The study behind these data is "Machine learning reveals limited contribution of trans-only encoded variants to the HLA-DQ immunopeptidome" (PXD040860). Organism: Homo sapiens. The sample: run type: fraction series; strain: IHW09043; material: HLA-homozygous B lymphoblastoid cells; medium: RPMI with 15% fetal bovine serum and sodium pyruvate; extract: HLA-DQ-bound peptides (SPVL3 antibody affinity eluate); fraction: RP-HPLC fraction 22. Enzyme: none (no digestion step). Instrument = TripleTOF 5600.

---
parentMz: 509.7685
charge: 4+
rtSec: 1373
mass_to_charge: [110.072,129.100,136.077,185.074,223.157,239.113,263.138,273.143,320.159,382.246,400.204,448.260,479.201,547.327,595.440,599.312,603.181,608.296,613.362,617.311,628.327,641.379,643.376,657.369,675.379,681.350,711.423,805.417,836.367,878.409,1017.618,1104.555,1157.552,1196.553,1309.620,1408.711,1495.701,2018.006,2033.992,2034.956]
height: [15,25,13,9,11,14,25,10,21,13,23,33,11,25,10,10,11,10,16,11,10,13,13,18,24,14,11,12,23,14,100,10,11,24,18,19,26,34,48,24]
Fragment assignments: imm H = 110.072; imm Y = 136.077; b2 = 263.138; y3 = 320.159; int VKGP = 382.246; b3 = 400.204; y4 = 448.260; y5 = 547.327; b10-H2O²⁺ = 608.296; b10²⁺ = 617.311; y6 = 675.379; b11²⁺ = 681.350
Peptide call: YVHYWEKGGIQQVKGPF (confidence 0.90)
Mods: none
Formula: C98H138N24O24
Monoisotopic mass: 2035.0316 Da
Mass error: +6.5 ppm
Share of listed intensity explained: 29%
From protein: Interferon gamma receptor 2 (IFNGR2, P38484)
Species: Homo sapiens